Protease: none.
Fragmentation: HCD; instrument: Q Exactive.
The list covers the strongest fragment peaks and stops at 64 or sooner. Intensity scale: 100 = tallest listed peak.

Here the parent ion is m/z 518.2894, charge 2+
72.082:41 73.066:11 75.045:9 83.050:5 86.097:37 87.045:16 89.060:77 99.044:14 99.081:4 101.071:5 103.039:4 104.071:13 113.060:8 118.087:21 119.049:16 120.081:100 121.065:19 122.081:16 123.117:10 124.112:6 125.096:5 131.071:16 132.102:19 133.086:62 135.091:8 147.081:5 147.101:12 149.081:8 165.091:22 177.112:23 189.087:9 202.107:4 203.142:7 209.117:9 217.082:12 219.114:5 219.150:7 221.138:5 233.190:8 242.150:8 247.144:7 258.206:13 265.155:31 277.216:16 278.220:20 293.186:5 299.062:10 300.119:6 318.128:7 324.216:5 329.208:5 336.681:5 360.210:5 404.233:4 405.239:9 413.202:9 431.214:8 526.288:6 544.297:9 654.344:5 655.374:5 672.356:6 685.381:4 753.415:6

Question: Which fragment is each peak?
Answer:
118.087 → y1+
265.155 → y2+
217.082 → b2+
318.128 → b3+
431.214 → b4+
544.297 → b5+
672.356 → b6+
247.144 → y2-H2O+
300.119 → b3-H2O+
413.202 → b4-H2O+
526.288 → b5-H2O+
654.344 → b6-H2O+
753.415 → b7-H2O+
189.087 → a2+
72.082 → immonium V
86.097 → immonium L/I
101.071 → immonium Q
120.081 → immonium F

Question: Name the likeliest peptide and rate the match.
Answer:
  SETLLQVFV (prob. 0.99)

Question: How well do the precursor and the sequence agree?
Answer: The m/z should be 518.2897 in theory, so the error is -0.5 ppm.

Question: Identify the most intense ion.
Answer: Peak at m/z 120.081, assigned immonium F: the immonium ion of phenylalanine.